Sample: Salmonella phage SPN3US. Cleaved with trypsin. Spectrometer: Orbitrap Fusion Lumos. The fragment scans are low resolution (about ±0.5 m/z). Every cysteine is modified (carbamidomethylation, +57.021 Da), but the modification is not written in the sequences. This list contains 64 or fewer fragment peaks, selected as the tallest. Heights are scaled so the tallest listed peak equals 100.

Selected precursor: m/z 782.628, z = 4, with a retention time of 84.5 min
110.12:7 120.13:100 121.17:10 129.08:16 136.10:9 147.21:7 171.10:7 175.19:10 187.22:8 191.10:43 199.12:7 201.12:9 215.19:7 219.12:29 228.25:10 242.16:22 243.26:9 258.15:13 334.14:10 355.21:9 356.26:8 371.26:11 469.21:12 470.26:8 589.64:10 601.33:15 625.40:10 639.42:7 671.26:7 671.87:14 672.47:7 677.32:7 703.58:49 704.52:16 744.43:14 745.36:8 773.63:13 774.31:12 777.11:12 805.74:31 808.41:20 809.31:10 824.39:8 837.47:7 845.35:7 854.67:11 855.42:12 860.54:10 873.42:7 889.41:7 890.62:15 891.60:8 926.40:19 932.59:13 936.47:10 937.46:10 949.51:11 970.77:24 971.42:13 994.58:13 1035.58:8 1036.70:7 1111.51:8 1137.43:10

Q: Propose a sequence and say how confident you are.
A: FADSEASFHDAVAAVGFPCIVKPVM[+15.9949]SSSGK
Certainty: 0.99

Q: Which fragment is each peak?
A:
y1: 147.21
y8: 808.41
y9: 936.47
y10: 1035.58
y13^2: 703.58
y14^2: 777.11
y15^2: 805.74
y17^2: 890.62
y22^2: 1137.43
y28^3: 970.77
b2: 219.12
b3: 334.14
b8: 855.42
b12^2: 639.42
b22^3: 774.31
y1-H2O: 129.08
y2-NH3: 187.22
b2-H2O: 201.12
b8-H2O: 837.47
a2: 191.10
y18^2 or y27-H2O^3: 926.40
b29^3 or y29^3: 994.58
imm H: 110.12
imm F: 120.13
y8+i: 809.31

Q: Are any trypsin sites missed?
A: No missed cleavages.

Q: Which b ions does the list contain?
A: b2, b3, b8, b12 and b22.

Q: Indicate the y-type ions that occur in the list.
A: y1, y8, y9, y10, y13, y14, y15, y17, y22 and y28.

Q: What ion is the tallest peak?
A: The signal at m/z 120.13 corresponds to imm F, namely the immonium ion of phenylalanine.